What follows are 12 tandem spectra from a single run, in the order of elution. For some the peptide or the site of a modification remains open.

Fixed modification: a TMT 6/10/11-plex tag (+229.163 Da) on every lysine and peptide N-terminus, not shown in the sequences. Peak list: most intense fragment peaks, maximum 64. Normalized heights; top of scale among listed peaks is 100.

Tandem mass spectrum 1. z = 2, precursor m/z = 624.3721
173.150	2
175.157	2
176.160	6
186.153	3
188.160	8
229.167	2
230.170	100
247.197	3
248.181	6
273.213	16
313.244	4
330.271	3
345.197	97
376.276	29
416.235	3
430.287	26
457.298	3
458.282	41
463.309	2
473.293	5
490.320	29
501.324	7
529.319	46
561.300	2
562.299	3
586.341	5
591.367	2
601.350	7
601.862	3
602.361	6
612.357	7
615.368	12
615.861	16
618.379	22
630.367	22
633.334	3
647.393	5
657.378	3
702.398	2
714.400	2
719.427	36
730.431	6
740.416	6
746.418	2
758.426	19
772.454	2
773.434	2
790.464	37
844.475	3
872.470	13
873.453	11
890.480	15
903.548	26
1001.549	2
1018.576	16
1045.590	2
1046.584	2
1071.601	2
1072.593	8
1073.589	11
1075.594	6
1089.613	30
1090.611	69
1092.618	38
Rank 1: DIATQNK, probability 90%
Monoisotopic mass: 1246.7287 Da | Intensity explained: 66% | Cleavages seen: 6 of 6 | Species: Drosophila melanogaster
Assignments: cleaved tag = 230.170, b1+ = 345.197, b3+ = 529.319, b2+ = 458.282, y5+ = 790.464, y4+ = 719.427, y2+ = 490.320, y1+ = 376.276, y6+ = 903.548, a2+ = 430.287, y3+ = 618.379, b4+ = 630.367, b5+ = 758.426, precursor-NH3++ = 615.861, b6+ = 872.470, precursor-H2O++ = 615.368, b4-H2O+ = 612.357, a3+ = 501.324, y3-NH3+ = 601.350, b5-H2O+ = 740.416, a5+ = 730.431, y2-NH3+ = 473.293, a6+ = 844.475, y4-NH3+ = 702.398, y5-H2O+ = 772.454, y5-NH3+ = 773.434

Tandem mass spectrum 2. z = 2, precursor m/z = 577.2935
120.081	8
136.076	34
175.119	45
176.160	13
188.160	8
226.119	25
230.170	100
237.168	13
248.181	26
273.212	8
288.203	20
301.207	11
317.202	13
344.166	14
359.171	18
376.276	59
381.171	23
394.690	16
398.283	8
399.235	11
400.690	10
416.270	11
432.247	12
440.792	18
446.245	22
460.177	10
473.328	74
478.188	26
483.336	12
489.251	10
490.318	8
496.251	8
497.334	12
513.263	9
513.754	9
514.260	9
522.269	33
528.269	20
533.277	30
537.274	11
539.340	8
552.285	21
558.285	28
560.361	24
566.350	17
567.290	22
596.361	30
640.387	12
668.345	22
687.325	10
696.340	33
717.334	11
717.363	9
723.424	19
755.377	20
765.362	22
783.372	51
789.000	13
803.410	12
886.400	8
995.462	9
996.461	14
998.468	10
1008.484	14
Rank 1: AMPESSFR, probability 40%; alternatively other, probability 60%
Assignments: cleaved tag = 230.170, y1+ = 175.119, b2+ = 432.247, b1+ = 301.207, imm(F) = 120.081, y4+ = 496.251, a1+ = 273.212

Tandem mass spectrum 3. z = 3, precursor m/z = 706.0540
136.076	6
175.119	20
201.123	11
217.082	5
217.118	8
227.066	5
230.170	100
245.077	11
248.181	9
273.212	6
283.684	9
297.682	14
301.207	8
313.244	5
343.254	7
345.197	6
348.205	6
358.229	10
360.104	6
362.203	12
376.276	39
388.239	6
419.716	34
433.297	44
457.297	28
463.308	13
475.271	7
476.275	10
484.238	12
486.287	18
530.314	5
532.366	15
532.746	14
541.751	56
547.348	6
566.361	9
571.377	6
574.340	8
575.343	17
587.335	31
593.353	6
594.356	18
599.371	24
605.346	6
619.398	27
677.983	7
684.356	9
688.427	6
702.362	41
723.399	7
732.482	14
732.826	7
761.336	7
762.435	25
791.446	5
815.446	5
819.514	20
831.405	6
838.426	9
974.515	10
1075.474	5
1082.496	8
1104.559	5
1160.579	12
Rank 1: QQIYPDEGHSLSGVK, probability 98%
Monoisotopic mass: 2115.1366 Da | Intensity explained: 35% | Cleavages seen: 11 of 14 | Species: Drosophila melanogaster
Assignments: cleaved tag = 230.170, y1+ = 376.276, y4+ = 619.398, b4+ = 762.435, b3+ = 599.371, y6+ = 819.514, b2+ = 486.287, y3+ = 532.366, y5+ = 732.482, b8+ = 1160.579, b6+ = 974.515, b1+ = 358.229, imm(Y) = 136.076, a3+ = 571.377

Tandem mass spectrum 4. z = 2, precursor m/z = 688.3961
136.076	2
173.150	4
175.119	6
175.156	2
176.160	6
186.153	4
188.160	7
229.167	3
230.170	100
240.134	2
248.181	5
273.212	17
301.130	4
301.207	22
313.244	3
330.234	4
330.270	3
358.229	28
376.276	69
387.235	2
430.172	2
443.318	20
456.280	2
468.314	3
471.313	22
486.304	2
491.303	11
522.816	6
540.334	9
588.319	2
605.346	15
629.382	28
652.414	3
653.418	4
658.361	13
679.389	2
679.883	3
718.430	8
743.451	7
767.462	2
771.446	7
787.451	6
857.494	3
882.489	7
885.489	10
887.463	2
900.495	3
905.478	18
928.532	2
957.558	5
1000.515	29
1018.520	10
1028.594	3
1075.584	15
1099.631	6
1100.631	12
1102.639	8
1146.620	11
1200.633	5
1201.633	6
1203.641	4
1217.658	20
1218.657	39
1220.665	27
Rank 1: AELDLNDK, probability 70%; alternatively other, probability 30%
Assignments: cleaved tag = 230.170, y1+ = 376.276, b7+ = 1000.515, b1+ = 301.207, a1+ = 273.212, y7+ = 1075.584, y3+ = 605.346, b4+ = 658.361, y2+ = 491.303, b6+ = 885.489, y4+ = 718.430, b5+ = 771.446, a5+ = 743.451, precursor-NH3++ = 679.883, a6+ = 857.494, y3-NH3+ = 588.319, y6-H2O+ = 928.532, precursor-H2O++ = 679.389

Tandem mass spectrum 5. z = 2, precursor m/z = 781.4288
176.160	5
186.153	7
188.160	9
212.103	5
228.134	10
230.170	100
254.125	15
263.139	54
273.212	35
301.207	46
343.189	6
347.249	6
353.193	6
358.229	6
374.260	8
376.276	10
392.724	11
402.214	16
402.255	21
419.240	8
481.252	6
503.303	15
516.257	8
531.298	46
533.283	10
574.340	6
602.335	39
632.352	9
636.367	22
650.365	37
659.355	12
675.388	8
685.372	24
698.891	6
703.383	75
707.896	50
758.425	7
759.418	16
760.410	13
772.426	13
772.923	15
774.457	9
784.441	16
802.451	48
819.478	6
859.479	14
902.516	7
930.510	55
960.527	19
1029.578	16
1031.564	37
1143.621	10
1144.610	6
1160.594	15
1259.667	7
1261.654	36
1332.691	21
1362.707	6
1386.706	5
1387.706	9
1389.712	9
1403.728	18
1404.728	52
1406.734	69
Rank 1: unknown

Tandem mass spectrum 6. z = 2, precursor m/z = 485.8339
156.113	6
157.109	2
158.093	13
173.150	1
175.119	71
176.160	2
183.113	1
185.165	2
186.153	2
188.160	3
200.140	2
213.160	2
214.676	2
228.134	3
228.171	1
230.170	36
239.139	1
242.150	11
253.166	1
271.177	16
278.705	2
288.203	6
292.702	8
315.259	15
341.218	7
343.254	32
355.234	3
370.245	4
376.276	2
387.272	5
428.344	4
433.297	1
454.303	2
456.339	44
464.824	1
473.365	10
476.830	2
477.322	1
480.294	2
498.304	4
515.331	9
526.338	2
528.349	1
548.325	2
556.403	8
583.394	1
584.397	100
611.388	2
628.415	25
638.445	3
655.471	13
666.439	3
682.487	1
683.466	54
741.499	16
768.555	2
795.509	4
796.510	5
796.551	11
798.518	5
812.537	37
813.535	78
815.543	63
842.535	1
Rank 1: LIGAVLR, probability 65%; alternatively other, probability 35%
Assignments: b4+ = 584.397, y1+ = 175.119, b5+ = 683.466, b2+ = 456.339, cleaved tag = 230.170, b1+ = 343.254, y6+ = 628.415, y2-NH3+ = 271.177, a1+ = 315.259, y1-NH3+ = 158.093, a5+ = 655.471, b6+ = 796.551, internal IGA = 242.150, y5+ = 515.331, a4+ = 556.403, internal IGAV = 341.218, y2+ = 288.203, y3+ = 387.272, a2+ = 428.344, y3-NH3+ = 370.245, y5-NH3+ = 498.304, internal GAV = 228.134, internal VL = 213.160, internal VL-CO = 185.165, a6+ = 768.555, precursor-H2O++ = 476.830, y6-NH3+ = 611.388, y1-H2O+ = 157.109, precursor-NH3++ = 477.322

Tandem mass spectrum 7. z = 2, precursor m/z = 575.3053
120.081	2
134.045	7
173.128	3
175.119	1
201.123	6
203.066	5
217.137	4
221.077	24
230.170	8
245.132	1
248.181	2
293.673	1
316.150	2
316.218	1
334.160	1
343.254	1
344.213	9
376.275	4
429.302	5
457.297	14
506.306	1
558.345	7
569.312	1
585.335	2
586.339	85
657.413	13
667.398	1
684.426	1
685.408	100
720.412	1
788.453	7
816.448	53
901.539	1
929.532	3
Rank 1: NLEVMLSD, probability 98%
Monoisotopic mass: 1148.5950 Da | Intensity explained: 96% | Cleavages seen: 7 of 7 | Species: Drosophila melanogaster
Assignments: b4+ = 685.408, b3+ = 586.339, b5+ = 816.448, y2+ = 221.077, b2+ = 457.297, a4+ = 657.413, b1+ = 344.213, cleaved tag = 230.170, y1+ = 134.045, a3+ = 558.345, a5+ = 788.453, internal LS = 201.123, y2-H2O+ = 203.066, a2+ = 429.302, internal ML-CO = 217.137, internal LS-CO = 173.128, b6+ = 929.532, y3-H2O+ = 316.150, b4-H2O+ = 667.398, internal ML = 245.132, a1+ = 316.218, a6+ = 901.539, y3+ = 334.160, b3-NH3+ = 569.312

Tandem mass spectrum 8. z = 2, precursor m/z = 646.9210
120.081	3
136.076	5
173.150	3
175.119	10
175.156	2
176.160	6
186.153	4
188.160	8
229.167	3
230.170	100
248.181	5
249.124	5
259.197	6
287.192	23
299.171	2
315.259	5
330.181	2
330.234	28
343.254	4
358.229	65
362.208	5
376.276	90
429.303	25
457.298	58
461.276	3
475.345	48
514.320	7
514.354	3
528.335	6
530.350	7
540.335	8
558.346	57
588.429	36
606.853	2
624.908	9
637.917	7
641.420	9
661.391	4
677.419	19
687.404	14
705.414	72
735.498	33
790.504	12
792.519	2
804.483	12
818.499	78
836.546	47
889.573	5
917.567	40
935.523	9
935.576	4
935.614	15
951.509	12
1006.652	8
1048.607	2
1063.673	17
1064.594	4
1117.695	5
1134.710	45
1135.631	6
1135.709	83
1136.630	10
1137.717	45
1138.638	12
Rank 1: LNTFVLK, probability 85%; alternatively other, probability 15%
Monoisotopic mass: 1291.8270 Da | Intensity explained: 51% | Cleavages seen: 6 of 6 | Species: Drosophila melanogaster
Assignments: cleaved tag = 230.170, y1+ = 376.276, b4+ = 705.414, b2+ = 457.298, b3+ = 558.346, y5+ = 836.546, b6+ = 917.567, y3+ = 588.429, y4+ = 735.498, a2+ = 429.303, a4+ = 677.419, b4-H2O+ = 687.404, b5+ = 804.483, b3-H2O+ = 540.335, precursor-H2O++ = 637.917, a3+ = 530.350, a6+ = 889.573, a1+ = 315.259, internal TF = 249.124, b1+ = 343.254, imm(F) = 120.081, internal TFVL = 461.276
Looks chimeric with: IGQLYMIAR/2 at m/z 647.38, with y1+ = 175.119, b3+ = 528.335, b4+ = 641.420, b6+ = 935.523, y8+ = 951.509, b7+ = 1048.607

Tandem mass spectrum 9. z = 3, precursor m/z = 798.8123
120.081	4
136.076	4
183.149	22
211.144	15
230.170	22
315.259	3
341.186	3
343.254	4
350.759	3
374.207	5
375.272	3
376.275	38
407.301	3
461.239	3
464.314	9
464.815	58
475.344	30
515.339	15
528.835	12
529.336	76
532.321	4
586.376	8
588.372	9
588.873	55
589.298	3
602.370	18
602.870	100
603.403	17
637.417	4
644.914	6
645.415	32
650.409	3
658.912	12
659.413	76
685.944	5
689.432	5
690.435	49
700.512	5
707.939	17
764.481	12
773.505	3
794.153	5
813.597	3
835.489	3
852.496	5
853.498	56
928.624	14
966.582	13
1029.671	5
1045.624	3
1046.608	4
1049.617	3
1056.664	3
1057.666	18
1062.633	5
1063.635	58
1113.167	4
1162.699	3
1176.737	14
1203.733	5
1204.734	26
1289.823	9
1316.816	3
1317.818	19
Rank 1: IKDIFQNVLFDQVK, probability 55%; alternatively IKIDFQNVLFDQVK, probability 5%; alternatively other, probability 40%
These differ by one swap of neighbours.
Assignments for the first candidate: b4++ = 464.815, y1+ = 376.275, y2+ = 475.344, cleaved tag = 230.170, y3+ = 603.403, b4+ = 928.624, y3-NH3+ = 586.376, b2+ = 700.512, b1+ = 343.254, imm(F) = 120.081, b2++ = 350.759, a1+ = 315.259

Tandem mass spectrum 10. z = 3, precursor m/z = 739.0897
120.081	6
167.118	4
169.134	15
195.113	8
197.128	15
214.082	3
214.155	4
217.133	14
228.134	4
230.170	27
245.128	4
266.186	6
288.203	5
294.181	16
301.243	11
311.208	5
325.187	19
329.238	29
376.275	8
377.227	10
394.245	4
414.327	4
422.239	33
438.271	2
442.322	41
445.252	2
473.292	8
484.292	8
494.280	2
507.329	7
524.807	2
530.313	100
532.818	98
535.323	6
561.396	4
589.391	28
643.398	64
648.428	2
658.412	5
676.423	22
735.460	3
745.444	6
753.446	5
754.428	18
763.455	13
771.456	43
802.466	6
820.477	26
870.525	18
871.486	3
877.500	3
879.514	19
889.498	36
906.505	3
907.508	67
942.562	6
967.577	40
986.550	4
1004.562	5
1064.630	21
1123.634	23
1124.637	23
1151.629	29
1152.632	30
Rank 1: none found

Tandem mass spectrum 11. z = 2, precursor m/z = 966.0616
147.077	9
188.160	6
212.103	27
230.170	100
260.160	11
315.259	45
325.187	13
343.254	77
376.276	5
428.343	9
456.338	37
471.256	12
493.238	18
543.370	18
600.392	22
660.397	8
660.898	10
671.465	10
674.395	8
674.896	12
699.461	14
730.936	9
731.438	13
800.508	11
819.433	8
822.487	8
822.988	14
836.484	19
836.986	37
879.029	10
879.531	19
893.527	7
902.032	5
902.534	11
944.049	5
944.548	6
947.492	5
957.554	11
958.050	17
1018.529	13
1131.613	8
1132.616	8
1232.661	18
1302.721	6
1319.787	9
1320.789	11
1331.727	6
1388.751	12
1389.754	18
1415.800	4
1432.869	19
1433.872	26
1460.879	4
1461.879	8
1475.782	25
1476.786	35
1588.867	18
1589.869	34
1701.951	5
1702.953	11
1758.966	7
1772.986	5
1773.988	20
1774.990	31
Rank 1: LISRGAM[Oxidation]EIHTTK, probability 55%; alternatively other, probability 45%
Assignments: cleaved tag = 230.170, b1+ = 343.254, a1+ = 315.259, b2+ = 456.338, y11+ 13C = 1476.786, y12+ 13C = 1589.869, y11+ = 1475.782, y12+ = 1588.867, b3+ = 543.370, y9+ = 1232.661, y10+ 13C = 1389.754, y10+ = 1388.751, y6+ = 957.554, a2+ = 428.343, y1+ = 376.276

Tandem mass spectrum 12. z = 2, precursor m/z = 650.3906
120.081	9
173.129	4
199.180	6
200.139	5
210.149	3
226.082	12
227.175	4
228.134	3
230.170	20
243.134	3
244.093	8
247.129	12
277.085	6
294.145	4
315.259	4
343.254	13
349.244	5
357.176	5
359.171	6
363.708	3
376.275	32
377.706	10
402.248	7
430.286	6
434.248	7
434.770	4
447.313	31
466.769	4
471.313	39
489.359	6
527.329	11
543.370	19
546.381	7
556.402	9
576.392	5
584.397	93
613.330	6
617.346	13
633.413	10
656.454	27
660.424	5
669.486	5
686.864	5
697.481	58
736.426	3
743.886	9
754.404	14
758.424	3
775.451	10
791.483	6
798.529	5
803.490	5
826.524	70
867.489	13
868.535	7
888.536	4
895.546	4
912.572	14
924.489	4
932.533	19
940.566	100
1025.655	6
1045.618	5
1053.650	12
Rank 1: no reliable match

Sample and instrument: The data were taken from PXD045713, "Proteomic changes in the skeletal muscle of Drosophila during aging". This sample is of Drosophila melanogaster origin. Sample conditions: run type: fraction series; strain: w1118; material: thorax (skeletal muscle), male; mixed conditions: age 1 week and 8 weeks; fraction: 14. Enzymatic digestion was performed using trypsin. Spectra were acquired by HCD fragmentation; the instrument was Orbitrap Fusion.